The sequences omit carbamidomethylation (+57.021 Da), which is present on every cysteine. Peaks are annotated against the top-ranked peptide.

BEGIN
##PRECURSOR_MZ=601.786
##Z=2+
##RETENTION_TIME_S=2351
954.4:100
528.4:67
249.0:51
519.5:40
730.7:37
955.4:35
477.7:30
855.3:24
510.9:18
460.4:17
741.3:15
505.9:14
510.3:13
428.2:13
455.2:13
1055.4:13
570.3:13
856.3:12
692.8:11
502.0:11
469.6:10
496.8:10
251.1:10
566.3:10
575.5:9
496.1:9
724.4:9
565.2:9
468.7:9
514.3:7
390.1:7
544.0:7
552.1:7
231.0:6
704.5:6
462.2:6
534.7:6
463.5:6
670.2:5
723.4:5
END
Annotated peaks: 231.0 is y2-H2O, 249.0 is y2, 251.1 is b2, 428.2 is b9 2+, 462.2 is y4, 477.7 is b10 2+, 496.1 is b5, 528.4 is b11 2+, 565.2 is b6-H2O, 670.2 is b7, 723.4 is b8-H2O, 741.3 is b8, 855.3 is b9, 856.3 is b9 iso1, 954.4 is b10, 955.4 is b10 iso1, 1055.4 is b11
Peptide call: LHSSASSANVTE
Match confidence: 0.99
Also possible: -
Modified residues: none | Chemical formula: C48H79N15O21 | Calculated mass: 1201.5575 Da | Share of listed intensity explained: 59% | Bonds covered: 7 of 11 | Protein's organism: Schizosaccharomyces pombe | Order not fixed by the main ion series: L1-H2, S3-A5

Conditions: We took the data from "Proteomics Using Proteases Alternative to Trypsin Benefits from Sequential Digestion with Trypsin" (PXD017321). The sample was taken from Schizosaccharomyces pombe OY26. Setup: LTQ Orbitrap Elite, CID. Expect fragment mass errors of up to 0.5 m/z.